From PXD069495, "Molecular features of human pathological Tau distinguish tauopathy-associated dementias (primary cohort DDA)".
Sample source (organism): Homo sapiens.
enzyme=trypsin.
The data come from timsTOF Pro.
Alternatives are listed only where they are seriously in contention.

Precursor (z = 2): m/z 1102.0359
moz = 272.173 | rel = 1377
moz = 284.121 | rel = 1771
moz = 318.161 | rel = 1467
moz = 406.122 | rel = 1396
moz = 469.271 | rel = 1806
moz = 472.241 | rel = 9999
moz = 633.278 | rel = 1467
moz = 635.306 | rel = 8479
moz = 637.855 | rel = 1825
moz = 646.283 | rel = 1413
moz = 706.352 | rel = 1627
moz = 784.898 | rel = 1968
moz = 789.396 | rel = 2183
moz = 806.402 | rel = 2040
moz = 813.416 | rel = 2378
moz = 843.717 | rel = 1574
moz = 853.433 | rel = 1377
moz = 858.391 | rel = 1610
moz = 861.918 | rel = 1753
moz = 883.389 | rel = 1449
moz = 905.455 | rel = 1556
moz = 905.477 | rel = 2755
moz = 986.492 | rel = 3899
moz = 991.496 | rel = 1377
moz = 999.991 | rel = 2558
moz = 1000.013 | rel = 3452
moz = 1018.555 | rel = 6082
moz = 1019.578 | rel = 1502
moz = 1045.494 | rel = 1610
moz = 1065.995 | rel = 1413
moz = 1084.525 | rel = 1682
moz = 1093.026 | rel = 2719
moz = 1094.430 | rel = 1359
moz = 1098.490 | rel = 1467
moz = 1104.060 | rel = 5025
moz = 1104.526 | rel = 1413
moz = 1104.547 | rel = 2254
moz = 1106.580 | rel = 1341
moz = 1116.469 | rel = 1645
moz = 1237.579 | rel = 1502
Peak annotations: y3 = 318.16 | y5 = 472.24 | y6 = 635.31 | y8 = 883.39 | y11 = 1098.49 | b7 = 806.40 | b8 = 905.48 | b9 = 1018.56 | b15++ = 784.90 | b19++ = 999.99 | b19-NH3++ = 991.50 | parent-H2O++ = 1093.03
Best match: KDLYANTVLSGGTTM(ox)YPGIAD (probable)
Monoisotopic mass: 2202.0515 Da
Precursor error: +2.6 ppm
Cleavages seen: 9 of 20
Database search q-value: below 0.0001
Peptide ends: one end was not made by the enzyme
Order not shown by the fragments: K1-T7, G11-T13, T14-M15, P17-G18, A20-D21